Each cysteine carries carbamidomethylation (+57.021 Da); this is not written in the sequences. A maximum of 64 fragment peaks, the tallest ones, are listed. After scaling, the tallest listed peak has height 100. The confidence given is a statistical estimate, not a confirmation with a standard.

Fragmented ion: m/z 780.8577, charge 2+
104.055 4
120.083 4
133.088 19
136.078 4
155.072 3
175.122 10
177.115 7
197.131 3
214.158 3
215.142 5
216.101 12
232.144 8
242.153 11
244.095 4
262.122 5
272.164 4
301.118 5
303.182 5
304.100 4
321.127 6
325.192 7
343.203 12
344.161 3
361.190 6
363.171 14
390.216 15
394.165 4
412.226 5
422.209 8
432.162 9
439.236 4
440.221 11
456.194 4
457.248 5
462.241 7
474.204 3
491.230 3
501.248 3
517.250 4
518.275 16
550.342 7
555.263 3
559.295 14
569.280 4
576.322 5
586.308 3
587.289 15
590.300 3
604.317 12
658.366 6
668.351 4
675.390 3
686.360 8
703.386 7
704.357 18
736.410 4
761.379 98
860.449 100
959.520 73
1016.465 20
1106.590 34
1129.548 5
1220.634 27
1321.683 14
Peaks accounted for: 104.055 imm. M, 120.083 imm. F, 304.100 b3, 432.162 b4, 462.241 y4-H2O, 1016.465 y9, 1129.548 y10
Best candidate: MGDQIGSFMNDAFK
Conf.: 60%
Neutral mass: 1559.701 Da

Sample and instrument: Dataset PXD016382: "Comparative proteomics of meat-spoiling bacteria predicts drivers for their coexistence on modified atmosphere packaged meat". Conditions of this sample: material: bacterial cells; medium: meat simulation medium; time: exponential growth phase. Protease for the digest: trypsin. The instrument in this experiment was Q Exactive HF-X; ions were fragmented by HCD.